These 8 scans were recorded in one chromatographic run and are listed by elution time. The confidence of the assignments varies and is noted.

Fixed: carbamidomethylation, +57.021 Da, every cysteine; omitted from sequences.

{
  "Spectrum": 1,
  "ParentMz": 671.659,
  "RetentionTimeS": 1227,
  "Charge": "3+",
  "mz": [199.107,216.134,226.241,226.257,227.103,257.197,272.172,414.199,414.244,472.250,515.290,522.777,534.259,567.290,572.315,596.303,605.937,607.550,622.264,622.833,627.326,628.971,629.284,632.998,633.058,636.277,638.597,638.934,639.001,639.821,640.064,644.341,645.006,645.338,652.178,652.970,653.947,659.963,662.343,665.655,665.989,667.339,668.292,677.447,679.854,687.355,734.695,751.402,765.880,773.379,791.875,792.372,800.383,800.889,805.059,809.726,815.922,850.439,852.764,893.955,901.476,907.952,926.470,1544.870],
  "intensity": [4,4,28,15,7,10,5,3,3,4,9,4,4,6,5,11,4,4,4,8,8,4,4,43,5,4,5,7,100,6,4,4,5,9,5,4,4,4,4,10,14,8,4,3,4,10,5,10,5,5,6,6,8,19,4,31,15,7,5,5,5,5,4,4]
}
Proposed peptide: KSS(ph)EKETVTPTSERPTR (near certain)
Marked peaks: 199.11 = b2-NH3 | 216.13 = b2 | 414.20 = b4-H3PO4 | 472.25 = y8^2 | 522.78 = y9^2 | 572.32 = y10^2 | 622.26 = b5-H2O | 622.83 = y11^2 | 639.00 = prec-H3PO4^3 | 665.66 = prec-H2O^3 | 665.99 = prec-NH3^3 | 687.36 = y12^2 | 751.40 = y13^2 | 815.92 = y14^2 | 850.44 = y15-H3PO4^2 | 893.96 = y16-H3PO4^2 | 926.47 = y8-NH3

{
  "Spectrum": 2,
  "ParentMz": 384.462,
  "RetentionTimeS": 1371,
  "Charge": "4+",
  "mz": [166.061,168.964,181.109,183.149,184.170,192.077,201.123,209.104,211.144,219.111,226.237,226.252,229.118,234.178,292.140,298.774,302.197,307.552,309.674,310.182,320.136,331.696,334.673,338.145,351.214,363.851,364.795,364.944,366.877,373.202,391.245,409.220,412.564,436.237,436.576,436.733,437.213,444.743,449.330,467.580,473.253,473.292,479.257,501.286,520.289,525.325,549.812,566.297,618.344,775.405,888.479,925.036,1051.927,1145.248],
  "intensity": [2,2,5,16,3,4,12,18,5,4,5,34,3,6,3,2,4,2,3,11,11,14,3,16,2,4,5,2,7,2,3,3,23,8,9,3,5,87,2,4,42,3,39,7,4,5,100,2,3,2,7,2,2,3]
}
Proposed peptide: VEAHPIPEHPRPR (near certain)
Marked peaks: 181.11 = internal AH-CO | 183.15 = internal PI-CO | 201.12 = a2 | 209.10 = internal AH | 211.14 = internal PI | 219.11 = b4^2 | 229.12 = b2 | 309.67 = y10^4 | 320.14 = internal EAH-H2O | 331.70 = y5^2 | 338.15 = internal EAH | 351.21 = internal PRP | 366.88 = y9^3 | 409.22 = a4 | 412.56 = y10^3 | 437.21 = b4 | 444.74 = y7^2 | 479.26 = y12^3 | 501.29 = y8^2 | 525.33 = y4 | 549.81 = y9^2 | 618.34 = y10^2 | 888.48 = y7

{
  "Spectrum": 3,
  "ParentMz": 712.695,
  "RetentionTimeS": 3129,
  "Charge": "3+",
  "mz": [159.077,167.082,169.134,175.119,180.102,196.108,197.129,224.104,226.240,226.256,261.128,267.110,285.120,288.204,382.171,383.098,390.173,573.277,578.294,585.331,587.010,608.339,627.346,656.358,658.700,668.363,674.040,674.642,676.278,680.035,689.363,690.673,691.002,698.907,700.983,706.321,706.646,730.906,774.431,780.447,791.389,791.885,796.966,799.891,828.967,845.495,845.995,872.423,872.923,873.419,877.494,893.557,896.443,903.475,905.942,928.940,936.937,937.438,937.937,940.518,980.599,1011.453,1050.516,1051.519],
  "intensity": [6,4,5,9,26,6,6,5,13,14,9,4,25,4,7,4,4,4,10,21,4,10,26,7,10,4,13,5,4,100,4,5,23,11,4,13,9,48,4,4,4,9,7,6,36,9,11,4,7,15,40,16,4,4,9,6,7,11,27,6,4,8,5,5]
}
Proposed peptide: ASGS(ph)PPVPVM(ox)HSPPRPVTVK (very likely)
Marked peaks: 159.08 = b2 | 169.13 = internal PV-CO | 197.13 = internal PV | 285.12 = b4-H3PO4 | 382.17 = b5-H3PO4 | 383.10 = b4 | 573.28 = b12-H3PO4^2 | 578.29 = b7-H3PO4 | 676.28 = b7 | 680.04 = prec-H3PO4^3 | 698.91 = y13-CH4SO^2 | 730.91 = y13^2 | 780.45 = y14^2 | 796.97 = y15-CH4SO^2 | 828.97 = y15^2 | 845.50 = y16-CH4SO^2 | 846.00 = y16-CH4SO^2 13C | 877.49 = y16^2 | 893.56 = y8 | 937.44 = b18-NH3^2 | 940.52 = y18-H3PO4^2 | 980.60 = y9

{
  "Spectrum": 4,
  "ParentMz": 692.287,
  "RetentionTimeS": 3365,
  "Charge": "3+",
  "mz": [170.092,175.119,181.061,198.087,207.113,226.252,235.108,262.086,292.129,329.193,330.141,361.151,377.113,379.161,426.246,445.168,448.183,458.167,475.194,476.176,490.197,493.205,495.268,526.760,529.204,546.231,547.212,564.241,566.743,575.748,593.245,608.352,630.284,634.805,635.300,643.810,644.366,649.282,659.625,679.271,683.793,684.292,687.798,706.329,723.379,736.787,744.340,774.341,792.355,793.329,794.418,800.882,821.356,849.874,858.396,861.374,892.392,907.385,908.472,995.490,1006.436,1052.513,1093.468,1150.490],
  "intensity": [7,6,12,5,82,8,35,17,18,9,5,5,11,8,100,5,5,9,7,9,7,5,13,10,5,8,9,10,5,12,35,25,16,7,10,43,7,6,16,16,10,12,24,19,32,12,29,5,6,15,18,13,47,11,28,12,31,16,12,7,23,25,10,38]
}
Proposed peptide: NM(ox)DLLDS(ph)QLSDDDGRER (toss-up) or NM(ox)DLLDSQLS(ph)DDDGRER (long shot)
Positional isomers that this scan does not fully resolve.
Marked peaks (top candidate): 175.12 = y1 | 198.09 = b2-CH4SO | 262.09 = b2 | 377.11 = b3 | 490.20 = b4 | 630.28 = y11-H3PO4^2 | 659.63 = prec-H3PO4^3 | 679.27 = y11^2 | 687.80 = y12-H3PO4^2 | 736.79 = y12^2 | 744.34 = y13-H3PO4^2 | 793.33 = y13^2 | 800.88 = y14-H3PO4^2 | 849.87 = y14^2 | 858.40 = y15-H3PO4^2 | 907.39 = y15^2

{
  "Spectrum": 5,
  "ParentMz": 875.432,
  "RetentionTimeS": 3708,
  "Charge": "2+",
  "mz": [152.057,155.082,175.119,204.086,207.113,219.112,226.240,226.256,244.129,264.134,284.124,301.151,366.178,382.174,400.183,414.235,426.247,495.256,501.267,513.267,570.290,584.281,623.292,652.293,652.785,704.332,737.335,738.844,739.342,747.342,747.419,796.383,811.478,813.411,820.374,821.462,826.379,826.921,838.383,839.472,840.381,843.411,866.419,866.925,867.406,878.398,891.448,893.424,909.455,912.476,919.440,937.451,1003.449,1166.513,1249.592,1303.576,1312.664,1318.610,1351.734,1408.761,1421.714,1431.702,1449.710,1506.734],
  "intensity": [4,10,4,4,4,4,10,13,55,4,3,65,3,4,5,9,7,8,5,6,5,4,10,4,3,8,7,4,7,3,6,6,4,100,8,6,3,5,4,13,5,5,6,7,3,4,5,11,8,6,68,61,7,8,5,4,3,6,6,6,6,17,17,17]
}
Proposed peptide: TRS(ph)VVNTVPTNSIGPQ (very likely) or T(ph)RSVVNTVPTNSIGPQ (long shot)
Positional isomers that this scan does not fully resolve.
Marked peaks (top candidate): 155.08 = internal GP | 244.13 = y2 | 284.12 = y3-NH3 | 301.15 = y3 | 400.18 = internal PTNS | 414.24 = y4 | 426.25 = b4-H3PO4 | 501.27 = y5 | 513.27 = internal PTNSI | 570.29 = internal PTNSIG | 623.29 = b5 | 737.34 = b6 | 796.38 = y8-NH3 | 813.41 = y8 | 820.37 = b7-H2O | 838.38 = b7 | 839.47 = b8-H3PO4 | 866.42 = prec-H2O^2 | 866.93 = prec-NH3^2 | 909.46 = a8 | 912.48 = y9 | 919.44 = b8-H2O | 937.45 = b8 | 1249.59 = b11 | 1318.61 = b12-H2O | 1351.73 = b13-H3PO4 | 1408.76 = b14-H3PO4 | 1421.71 = a13 | 1431.70 = b13-H2O | 1449.71 = b13 | 1506.73 = b14

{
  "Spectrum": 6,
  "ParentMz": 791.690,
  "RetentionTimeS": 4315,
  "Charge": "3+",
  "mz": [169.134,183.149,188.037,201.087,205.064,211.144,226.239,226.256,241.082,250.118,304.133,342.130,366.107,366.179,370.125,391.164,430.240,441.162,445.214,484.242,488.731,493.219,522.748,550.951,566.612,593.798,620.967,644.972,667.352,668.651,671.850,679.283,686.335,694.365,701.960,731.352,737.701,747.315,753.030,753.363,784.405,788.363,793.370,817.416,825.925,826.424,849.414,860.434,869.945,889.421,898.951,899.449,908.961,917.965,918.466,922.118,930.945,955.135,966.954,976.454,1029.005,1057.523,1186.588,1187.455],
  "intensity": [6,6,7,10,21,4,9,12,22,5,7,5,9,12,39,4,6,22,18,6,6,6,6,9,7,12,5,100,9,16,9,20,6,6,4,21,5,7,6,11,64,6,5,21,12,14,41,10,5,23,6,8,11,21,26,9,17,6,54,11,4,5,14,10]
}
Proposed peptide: (pyro)-QEEAPST(ph)PQRPLSPLGEACSR (near certain)
Marked peaks: 183.15 = internal PL-CO | 201.09 = internal EA | 211.14 = internal PL | 241.08 = b2 | 342.13 = a3 | 366.11 = internal PST(ph) | 370.13 = b3 | 441.16 = b4 | 445.21 = y8^2 | 488.73 = y9^2 | 493.22 = y4 | 593.80 = y11^2 | 668.65 = y18^3 | 671.85 = y12^2 | 679.28 = y6 | 747.32 = internal PST(ph)PQR | 784.41 = y14^2 | 825.93 = y15-H3PO4^2 | 826.42 = y15-H3PO4^2 13C | 889.42 = y8 | 917.97 = y17-H3PO4^2 | 918.47 = y17-H3PO4^2 13C | 966.95 = y17^2 | 976.45 = y9 | 1186.59 = y11

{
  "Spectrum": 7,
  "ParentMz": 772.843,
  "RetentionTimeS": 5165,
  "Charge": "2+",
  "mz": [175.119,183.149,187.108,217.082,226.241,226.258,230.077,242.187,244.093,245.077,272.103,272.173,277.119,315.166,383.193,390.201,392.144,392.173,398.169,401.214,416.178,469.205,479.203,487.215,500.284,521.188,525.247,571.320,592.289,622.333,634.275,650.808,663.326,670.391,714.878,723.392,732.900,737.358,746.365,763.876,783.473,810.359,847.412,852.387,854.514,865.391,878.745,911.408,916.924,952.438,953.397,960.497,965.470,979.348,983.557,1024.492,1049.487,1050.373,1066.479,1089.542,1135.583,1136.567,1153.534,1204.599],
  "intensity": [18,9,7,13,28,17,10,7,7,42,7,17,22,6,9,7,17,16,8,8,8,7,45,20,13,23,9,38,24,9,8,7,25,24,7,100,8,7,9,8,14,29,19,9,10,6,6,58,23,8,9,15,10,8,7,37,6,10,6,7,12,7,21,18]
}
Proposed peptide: DEFELTM(ox)ALSGCR (near certain)
Marked peaks: 175.12 = y1 | 217.08 = a2 | 245.08 = b2 | 390.20 = internal FEL | 392.14 = b3 | 392.17 = y3 | 479.20 = y4 | 521.19 = b4 | 592.29 = y5 | 634.28 = b5 | 650.81 = y11^2 | 663.33 = y6 | 746.37 = y7-CH4SO | 810.36 = y7 | 847.41 = y8-CH4SO | 911.41 = y8 | 953.40 = b8 | 960.50 = y9-CH4SO | 1024.49 = y9 | 1066.48 = b9 | 1089.54 = y10-CH4SO | 1153.53 = y10

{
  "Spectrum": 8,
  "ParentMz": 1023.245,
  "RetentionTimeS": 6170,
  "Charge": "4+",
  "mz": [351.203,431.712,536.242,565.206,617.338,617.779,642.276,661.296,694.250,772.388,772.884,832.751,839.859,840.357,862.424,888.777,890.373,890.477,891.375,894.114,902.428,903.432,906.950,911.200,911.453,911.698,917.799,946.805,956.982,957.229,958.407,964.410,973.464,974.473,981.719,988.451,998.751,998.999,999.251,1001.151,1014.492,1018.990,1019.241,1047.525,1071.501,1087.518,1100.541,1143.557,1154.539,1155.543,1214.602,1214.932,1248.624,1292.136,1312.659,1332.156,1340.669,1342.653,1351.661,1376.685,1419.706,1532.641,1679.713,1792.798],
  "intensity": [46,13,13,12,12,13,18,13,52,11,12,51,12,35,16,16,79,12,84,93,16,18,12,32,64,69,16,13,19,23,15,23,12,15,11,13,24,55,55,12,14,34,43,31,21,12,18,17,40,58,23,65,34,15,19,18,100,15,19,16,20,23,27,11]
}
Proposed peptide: APS(ph)LPGGSQLTYSAPSPLSNSGFHLSGLSQGPHYGGNLTR (toss-up) or APSLPGGS(ph)QLTYSAPSPLSNSGFHLSGLSQGPHYGGNLTR (toss-up)
Positional isomers that this scan does not fully resolve.
Marked peaks (top candidate): 351.20 = b4-H3PO4 | 617.34 = y6 | 642.28 = b7-H2O | 772.39 = y15^2 | 772.88 = y15^2 13C | 832.75 = y24^3 | 890.48 = b10-H3PO4 | 894.11 = y26^3 | 917.80 = y27^3 | 946.81 = y28^3 | 988.45 = b10 | 998.75 = prec-H3PO4^4 | 999.00 = prec-H3PO4^4 13C | 999.25 = prec-H3PO4^4 13C2 | 1001.15 = y29^3 | 1018.99 = prec-NH3^4 | 1019.24 = prec-NH3^4 13C | 1071.50 = b11-H2O | 1143.56 = y22^2 | 1214.60 = y36^3 | 1214.93 = y36^3 13C | 1248.62 = y24^2 | 1292.14 = y25^2 | 1312.66 = b14-H3PO4 | 1332.16 = y26-NH3^2 | 1340.67 = y26^2 | 1419.71 = y28^2

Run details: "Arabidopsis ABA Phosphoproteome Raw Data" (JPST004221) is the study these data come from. The sample was obtained from Arabidopsis thaliana. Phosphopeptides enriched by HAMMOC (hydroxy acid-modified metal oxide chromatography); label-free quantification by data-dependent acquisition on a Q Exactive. The sample: strain: Col-0; genotype: wild type; material: shoot; treatment: abscisic acid (ABA); dose: 50 µM; time: 90 min; extract: phosphopeptide enrichment (HAMMOC). Digestion enzyme: trypsin. Instrument: Q Exactive; fragmentation: HCD.